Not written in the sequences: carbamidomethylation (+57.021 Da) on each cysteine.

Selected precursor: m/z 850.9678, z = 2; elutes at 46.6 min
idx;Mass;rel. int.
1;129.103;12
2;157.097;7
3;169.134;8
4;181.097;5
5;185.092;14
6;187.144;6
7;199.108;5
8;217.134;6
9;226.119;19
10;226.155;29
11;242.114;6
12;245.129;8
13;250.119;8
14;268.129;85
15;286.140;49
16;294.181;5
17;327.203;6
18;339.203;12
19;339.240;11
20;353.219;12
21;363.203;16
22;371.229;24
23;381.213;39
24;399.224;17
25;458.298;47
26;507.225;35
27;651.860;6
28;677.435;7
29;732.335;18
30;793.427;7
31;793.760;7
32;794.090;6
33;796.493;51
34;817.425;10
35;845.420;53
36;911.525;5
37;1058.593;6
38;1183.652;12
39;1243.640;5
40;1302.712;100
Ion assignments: 157.10: a2, 181.10: internal PT-H2O, 185.09: b2, 199.11: internal PT, 217.13: internal PF-CO, 226.12: internal PQ, 226.16: internal PK, 245.13: internal PF, 268.13: b3-H2O, 286.14: b3, 339.20: internal PQI, 339.24: internal IPK, 371.23: a4, 381.21: b4-H2O, 399.22: b4, 458.30: y4, 507.23: internal PFFD, 651.86: y11^2+, 677.44: internal PQIPKL, 732.34: internal PFFDPQ, 796.49: y7, 911.53: y8, 1058.59: y9, 1243.64: b11, 1302.71: y11
Sequence: SPTIPFFDPQIPKLT, probability 0.99
Modified residues: none
Error: +1.5 ppm
Explained intensity: 78%
Taxon: Homo sapiens
Measured neutral mass: 1699.921 Da
Order taken from the database: S1-P2, P5-F6, P9-I11, P12-T15

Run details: Sample species: Homo sapiens. The study asks whether peptides from dietary cow's milk proteins pass into human breast milk. Breast milk from mothers drinking a cup of bovine milk daily was compared, in blinded assays, with milk from mothers on a strict dairy-free diet, using LC-MS/MS peptide identification alongside Western blot and ELISA. Conditions of this sample: material: breast milk. Fragmentation | HCD.